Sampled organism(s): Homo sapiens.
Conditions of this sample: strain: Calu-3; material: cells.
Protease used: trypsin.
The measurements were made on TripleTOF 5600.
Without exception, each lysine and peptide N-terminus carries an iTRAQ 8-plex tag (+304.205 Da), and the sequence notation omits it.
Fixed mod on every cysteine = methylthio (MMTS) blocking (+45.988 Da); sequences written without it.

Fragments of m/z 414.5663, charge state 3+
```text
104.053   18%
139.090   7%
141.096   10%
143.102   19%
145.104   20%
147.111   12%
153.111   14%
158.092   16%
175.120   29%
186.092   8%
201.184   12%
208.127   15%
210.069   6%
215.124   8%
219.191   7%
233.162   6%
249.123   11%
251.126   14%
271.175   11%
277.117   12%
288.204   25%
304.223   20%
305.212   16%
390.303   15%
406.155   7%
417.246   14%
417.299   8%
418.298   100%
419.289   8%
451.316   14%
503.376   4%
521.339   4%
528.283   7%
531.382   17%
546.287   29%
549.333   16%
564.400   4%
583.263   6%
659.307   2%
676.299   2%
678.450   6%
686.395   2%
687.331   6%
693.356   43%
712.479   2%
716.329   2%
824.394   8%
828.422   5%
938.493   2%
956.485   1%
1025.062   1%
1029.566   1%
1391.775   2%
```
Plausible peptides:
* LMFEELR: 99%
Elemental formula: C49[13C]7H92N13[15N]O15S
Calculated monoisotopic mass: 1240.6792 Da
Mass error: -1.8 ppm
Cleavages seen: 6 of 6
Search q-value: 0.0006
Protein: RNA-splicing ligase RtcB homolog (RTCB, Q9Y3I0)
Location: 45-51
Species: Homo sapiens
Neutral mass: 1240.677 Da
Order not fixed by the main ion series: none
Peaks accounted for: 175.12 is y_1, 288.20 is y_2, 417.25 is y_3, 546.29 is y_4, 693.36 is y_5, 824.39 is y_6, 418.30 is b_1, 549.33 is b_2, 158.09 is y_1-NH3, 271.18 is y_2-NH3, 528.28 is y_4-H2O, 390.30 is a_1, 521.34 is a_2, 249.12 is int FE-CO, 277.12 is int FE, 104.05 is M immonium, 305.21 is cleaved tag